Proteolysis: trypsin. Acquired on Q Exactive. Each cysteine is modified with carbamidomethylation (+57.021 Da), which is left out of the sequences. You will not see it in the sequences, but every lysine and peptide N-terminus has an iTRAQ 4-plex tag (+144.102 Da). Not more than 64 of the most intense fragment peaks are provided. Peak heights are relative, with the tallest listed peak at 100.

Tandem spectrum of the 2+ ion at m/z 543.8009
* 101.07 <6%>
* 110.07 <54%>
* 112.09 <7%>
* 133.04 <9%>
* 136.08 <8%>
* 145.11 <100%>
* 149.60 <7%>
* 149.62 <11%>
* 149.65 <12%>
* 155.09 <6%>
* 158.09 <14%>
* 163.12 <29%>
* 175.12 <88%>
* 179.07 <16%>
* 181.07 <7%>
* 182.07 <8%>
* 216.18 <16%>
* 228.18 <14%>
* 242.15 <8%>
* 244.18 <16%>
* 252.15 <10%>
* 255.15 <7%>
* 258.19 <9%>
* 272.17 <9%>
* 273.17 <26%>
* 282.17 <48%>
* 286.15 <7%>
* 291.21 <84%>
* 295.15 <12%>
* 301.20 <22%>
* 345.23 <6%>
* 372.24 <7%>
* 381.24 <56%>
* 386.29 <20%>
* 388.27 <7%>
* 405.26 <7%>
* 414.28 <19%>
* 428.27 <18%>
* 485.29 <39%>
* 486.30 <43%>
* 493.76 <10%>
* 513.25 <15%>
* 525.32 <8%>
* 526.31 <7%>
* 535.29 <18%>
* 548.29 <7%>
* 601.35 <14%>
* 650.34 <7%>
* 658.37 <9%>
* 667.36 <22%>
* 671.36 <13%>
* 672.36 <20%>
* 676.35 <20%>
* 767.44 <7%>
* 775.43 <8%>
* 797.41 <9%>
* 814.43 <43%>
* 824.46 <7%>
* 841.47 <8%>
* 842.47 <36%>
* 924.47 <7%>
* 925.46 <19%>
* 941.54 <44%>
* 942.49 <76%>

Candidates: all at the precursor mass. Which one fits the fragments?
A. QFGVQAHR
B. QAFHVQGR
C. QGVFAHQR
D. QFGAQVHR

Candidate D. Count of matched b and y ions: 5 for A, 3 for B, 3 for C and 7 for D.

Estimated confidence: 0.99
Peak annotations: 145.11 cleaved tag, 175.12 y1, 110.07 imm. H, 814.43 y7, 273.17 b1, 667.36 y6, 676.35 b5, 535.29 p-NH3(2+), 158.09 y1-NH3, 295.15 y2-NH3, 797.41 y7-NH3, 775.43 b6, 548.29 b4, 112.09 imm. R-NH3, 650.34 y6-NH3, 101.07 imm. Q